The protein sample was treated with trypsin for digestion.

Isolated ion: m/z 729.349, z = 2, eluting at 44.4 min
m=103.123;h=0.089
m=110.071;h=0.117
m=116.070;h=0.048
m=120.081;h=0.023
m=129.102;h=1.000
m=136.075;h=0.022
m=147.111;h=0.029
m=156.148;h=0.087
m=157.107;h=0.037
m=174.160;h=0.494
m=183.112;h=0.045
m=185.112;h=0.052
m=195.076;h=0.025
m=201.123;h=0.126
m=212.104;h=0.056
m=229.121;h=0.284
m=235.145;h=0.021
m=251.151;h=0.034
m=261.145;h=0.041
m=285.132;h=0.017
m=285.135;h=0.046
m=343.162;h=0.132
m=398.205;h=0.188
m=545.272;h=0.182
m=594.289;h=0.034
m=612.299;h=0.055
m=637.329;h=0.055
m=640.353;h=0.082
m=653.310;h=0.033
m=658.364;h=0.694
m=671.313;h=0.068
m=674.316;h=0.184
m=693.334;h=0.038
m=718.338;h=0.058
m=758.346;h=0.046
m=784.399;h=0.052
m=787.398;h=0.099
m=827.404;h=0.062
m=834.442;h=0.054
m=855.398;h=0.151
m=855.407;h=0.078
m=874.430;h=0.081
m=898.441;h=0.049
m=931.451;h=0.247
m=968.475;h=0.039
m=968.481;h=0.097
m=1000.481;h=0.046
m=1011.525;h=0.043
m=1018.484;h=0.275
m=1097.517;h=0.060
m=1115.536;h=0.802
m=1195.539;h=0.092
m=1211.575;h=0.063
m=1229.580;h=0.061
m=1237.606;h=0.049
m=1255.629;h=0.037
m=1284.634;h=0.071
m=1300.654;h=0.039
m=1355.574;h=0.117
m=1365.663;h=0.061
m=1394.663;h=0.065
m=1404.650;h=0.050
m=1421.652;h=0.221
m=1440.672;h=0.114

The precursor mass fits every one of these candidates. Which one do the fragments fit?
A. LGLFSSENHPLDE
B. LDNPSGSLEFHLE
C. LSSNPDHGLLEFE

Selected: B, LDNPSGSLEFHLE. Matched b and y ions: 0 for A, 12 for B and 1 for C.

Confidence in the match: very high
Explained peaks: y10 = 1115.536 | b2 = 229.121 | y9 = 1018.484 | y8 = 931.451 | y3 = 398.205 | y5 = 674.316 | y4 = 545.272 | b3 = 343.162 | a2 = 201.123 | imm. H = 110.071 | y6 = 787.398 | y7 = 874.430 | y11-H2O = 1211.575 | y11 = 1229.580 | y10-H2O = 1097.517 | y9-H2O = 1000.481 | y2 = 261.145 | imm. F = 120.081